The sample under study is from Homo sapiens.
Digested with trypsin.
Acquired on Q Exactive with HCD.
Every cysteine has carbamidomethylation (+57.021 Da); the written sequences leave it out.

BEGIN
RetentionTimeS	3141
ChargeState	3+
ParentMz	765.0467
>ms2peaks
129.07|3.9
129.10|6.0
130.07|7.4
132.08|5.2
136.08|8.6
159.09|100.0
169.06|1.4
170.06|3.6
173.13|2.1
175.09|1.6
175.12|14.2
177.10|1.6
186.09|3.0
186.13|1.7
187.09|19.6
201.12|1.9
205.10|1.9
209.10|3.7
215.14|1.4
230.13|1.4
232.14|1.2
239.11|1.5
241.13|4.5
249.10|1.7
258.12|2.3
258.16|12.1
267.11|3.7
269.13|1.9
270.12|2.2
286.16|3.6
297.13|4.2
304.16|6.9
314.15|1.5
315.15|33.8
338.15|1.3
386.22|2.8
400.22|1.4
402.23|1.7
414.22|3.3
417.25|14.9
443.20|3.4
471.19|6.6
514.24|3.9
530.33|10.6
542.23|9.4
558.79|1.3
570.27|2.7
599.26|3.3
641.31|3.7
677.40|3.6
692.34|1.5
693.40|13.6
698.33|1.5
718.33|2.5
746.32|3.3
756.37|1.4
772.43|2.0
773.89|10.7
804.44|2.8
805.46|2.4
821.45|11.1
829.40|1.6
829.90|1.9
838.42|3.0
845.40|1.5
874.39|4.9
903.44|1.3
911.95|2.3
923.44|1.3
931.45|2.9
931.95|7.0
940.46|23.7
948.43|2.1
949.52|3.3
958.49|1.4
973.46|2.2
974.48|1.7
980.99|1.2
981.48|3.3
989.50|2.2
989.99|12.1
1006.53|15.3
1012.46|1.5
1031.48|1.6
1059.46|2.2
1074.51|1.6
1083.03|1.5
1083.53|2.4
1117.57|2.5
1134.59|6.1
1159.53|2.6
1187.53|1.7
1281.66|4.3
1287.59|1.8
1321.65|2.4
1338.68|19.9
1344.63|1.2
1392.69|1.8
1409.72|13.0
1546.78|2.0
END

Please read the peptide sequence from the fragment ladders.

The uncharged mass of the precursor at m/z 765.0467 (3+) is 2292.118 Da.

y-ion ladder, read starting at the C-terminus, from H2O plus a proton (19.018):
y1 175.12: +156.10 = R
y2 304.16: +129.04 = E
y3 417.25: +113.09 = L/I
y4 530.33: +113.08 = L/I
y5 693.40: +163.07 = Y
y6 821.45: +128.05 = Q
y7 949.52: +128.07 = Q
y8 1006.53: +57.01 = G
y9 1134.59: +128.06 = Q
y10 1281.66: +147.07 = F
y11 1338.68: +57.02 = G
y12 1409.72: +71.04 = A
y13 1546.78: +137.06 = H
The gap from the last y ion to the whole peptide (MH+) is 746.35, which corresponds to a gap (residues unknown)

The b series goes from the N-terminus, and its starting value is a proton (1.007):
b? 129.07: +128.06 = a gap consistent with Q, or A + G
b? 315.15: +186.08 = W
b? 1012.46: +697.31 = a gap (residues unknown)
b? 1159.53: +147.07 = F
b? 1287.59: +128.06 = Q
b? 1344.63: +57.04 = G

The complement of y 1546.78 lies 432.20 from b 315.15: a gap (residues unknown)

Together the steps give [128.06 Da]W[432.20 Da]HAGFQGQQYLLER, with each open stretch written as its mass. L stands for leucine or isoleucine, which have the same mass.

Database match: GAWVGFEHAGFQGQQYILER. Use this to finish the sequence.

128.06 = GA (calculated 128.059)
432.20 = VGFE (calculated 432.201)
The peptide's calculated mass is 2292.108 Da.

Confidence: 99%
Fragment ions: y(1)+ = 175.12, y(2)+ = 304.16, y(3)+ = 417.25, y(4)+ = 530.33, y(5)+ = 693.40, y(6)+ = 821.45, y(7)+ = 949.52, y(8)+ = 1006.53, y(9)+ = 1134.59, y(10)+ = 1281.66, y(11)+ = 1338.68, y(12)+ = 1409.72, y(13)+ = 1546.78, y(13)++ = 773.89, y(14)++ = 838.42, y(15)++ = 911.95, y(16)++ = 940.46, y(17)++ = 989.99, y(18)++ = 1083.03, b(2)+ = 129.07, b(3)+ = 315.15, b(10)+ = 1012.46, b(11)+ = 1159.53, b(12)+ = 1287.59, b(13)+ = 1344.63, y(3)-NH3+ = 400.22, y(6)-H2O++ = 402.23, y(8)-NH3+ = 989.50, y(9)-NH3+ = 1117.57, y(9)-H2O++ = 558.79, y(11)-NH3+ = 1321.65, y(12)-NH3+ = 1392.69, y(14)-H2O++ = 829.40, y(14)-NH3++ = 829.90, y(15)-NH3++ = 903.44, y(16)-H2O++ = 931.45, y(16)-NH3++ = 931.95, y(17)-H2O++ = 980.99, y(17)-NH3++ = 981.48, y(18)-NH3++ = 1074.51, b(3)-H2O+ = 297.13, internal-GF-CO = 177.10, internal-QG = 186.09, internal-GF = 205.10, internal-HA = 209.10, internal-AW-CO = 230.13, internal-EH-CO = 239.11, internal-EH-H2O = 249.10, internal-AW = 258.12, internal-WV-CO = 258.16, internal-EH = 267.11, internal-WV = 286.16, internal-QGQ = 314.15, internal-EHA = 338.15, imm. Y = 136.08, imm. W = 159.09, y(18)++ 13C = 1083.53